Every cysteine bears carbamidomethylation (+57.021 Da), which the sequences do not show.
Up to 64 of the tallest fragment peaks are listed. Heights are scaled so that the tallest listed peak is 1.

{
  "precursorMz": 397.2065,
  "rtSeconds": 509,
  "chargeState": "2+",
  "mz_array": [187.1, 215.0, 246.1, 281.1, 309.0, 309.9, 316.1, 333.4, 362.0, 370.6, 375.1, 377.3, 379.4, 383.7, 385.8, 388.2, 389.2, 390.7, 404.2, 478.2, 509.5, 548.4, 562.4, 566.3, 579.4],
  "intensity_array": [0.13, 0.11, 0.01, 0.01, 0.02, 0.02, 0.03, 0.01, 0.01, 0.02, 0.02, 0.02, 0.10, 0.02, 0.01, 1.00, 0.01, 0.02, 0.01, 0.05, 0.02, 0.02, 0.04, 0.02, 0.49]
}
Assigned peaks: y4 478.2; y5 +T 579.4; b2 +TL 215.0; b3 +T 316.1; a2 187.1; prec-H2O++ 388.2
Proposed peptides:
* TLTTSDR (90%)
PTMs: none; Chemical formula: C31H56N10O14; Calculated monoisotopic mass: 792.3977 Da; Precursor error: +0.9 ppm; Bonds covered: 2 of 6; Protein match: 2,3-diketo-L-gulonate-binding periplasmic protein YiaO (yiaO_1, A0A136WHI4); Taxon: Anaerotignum neopropionicum; Precursor neutral mass: 792.398 Da; Order not shown by the fragments: T1-L2, T4-R7

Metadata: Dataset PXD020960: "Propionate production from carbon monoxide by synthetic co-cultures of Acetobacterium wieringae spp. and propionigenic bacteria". The study covers Acetobacterium wieringae and Anaerotignum neopropionicum DSM 3847. Cell pellets lysed in SDS buffer with sonication; 60 µg protein run shortly on SDS-PAGE, lane cut into four slices, reduced, alkylated, in-gel trypsin digested, C18 cleanup; nanoLC C18 reversed phase, LTQ-Orbitrap XL positive mode, data-dependent CID MS/MS, label-free quantitation. Recorded for this sample: strain: Acetobacterium wieringae strain JM + Anaerotignum neopropionicum DSM 3847; material: cell pellet; treatment: carbon monoxide with 20 mM acetate; medium: basal medium with 1 mM formate, 0.1 g/L yeast extract, 20 mM acetate, CO/N2/CO2 (50:30:20) headspace; time: day 4; extract: SDS lysate, in-gel trypsin digest; fraction: gel slice 2. Enzymatic digestion was performed using trypsin. Fragmentation: CID. Fragment m/z values are accurate only to about 0.5.